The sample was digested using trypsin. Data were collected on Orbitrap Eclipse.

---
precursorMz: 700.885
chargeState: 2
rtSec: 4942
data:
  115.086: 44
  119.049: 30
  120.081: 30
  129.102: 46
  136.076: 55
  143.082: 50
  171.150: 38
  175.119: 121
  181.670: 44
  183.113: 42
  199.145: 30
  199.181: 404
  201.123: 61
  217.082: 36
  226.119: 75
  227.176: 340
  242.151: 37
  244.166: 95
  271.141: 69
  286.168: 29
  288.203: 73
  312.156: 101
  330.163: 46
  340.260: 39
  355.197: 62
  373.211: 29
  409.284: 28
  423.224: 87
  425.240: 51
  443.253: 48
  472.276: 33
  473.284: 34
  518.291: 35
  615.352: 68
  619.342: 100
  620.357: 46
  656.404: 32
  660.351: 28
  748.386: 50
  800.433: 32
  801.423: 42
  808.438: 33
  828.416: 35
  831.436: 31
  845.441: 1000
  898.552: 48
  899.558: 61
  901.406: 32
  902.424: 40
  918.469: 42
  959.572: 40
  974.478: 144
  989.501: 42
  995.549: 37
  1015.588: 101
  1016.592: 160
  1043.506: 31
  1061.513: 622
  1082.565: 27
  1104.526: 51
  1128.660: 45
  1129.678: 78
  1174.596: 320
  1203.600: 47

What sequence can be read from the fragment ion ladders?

Given a precursor m/z of 700.885 and a charge of 2+, the neutral mass equals 1399.755 Da.

From a start of water plus a proton (19.018), the y ions read from the C-terminal end:
y1 175.119: +156.101 = R
y2 288.203: +113.084 = L/I
y4 518.291: +230.088 = a gap that could be E + T
y5 619.342: +101.051 = T
y6 748.386: +129.044 = E
y7 845.441: +97.055 = P
y8 974.478: +129.037 = E
y9 1061.513: +87.035 = S
y10 1174.596: +113.083 = L/I
How far from the last y ion to MH+? 226.17 = perhaps L/I + L/I

b series, read from the N-terminus, beginning at a proton (1.007):
b2 227.176: +226.169 = perhaps L/I + L/I
b3 340.260: +113.084 = L/I

Result: (226.169 Da)LSEPET(230.088 Da)LR, incomplete where a mass is shown. Each L may be isoleucine.

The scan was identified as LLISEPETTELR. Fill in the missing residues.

LL weighs 226.168, for the gap of 226.169.
TE weighs 230.090, for the gap of 230.088.
The peptide's calculated mass is 1399.756 Da.

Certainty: almost certain, 99%
Assigned peaks: y1 (175.119); y2 (288.203); y4 (518.291); y5 (619.342); y6 (748.386); y7 (845.441); y7^2 (423.224); y8 (974.478); y9 (1061.513); y10 (1174.596); b2 (227.176); b3 (340.260); y7-17 (828.416); y9-18 (1043.506); b4-18 (409.284); a2 (199.181); internal-IS-18 (183.113); internal-IS (201.123); internal-SE (217.082); internal-LISE (443.253)